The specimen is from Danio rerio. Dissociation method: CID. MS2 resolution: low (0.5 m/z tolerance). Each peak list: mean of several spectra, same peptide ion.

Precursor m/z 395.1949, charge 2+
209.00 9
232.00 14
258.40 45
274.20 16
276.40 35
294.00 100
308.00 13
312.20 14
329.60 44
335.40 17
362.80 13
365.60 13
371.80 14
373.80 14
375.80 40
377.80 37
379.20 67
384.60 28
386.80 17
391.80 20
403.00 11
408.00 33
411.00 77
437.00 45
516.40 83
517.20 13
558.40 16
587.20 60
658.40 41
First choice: MAAHFGR
ID confidence: confident
Elemental formula: C34H52N12O8S
Calculated mass: 788.3752 Da
Explained intensity: 36%
Order taken from the database: G6-R7
Labelled peaks:
mz,ion
232.00,y2 +GR
379.20,y3 +F
516.40,y4 +H
587.20,y5 +A
658.40,y6 +A
329.60,y6^2
274.20,b3 +MAA
558.40,b5 +HF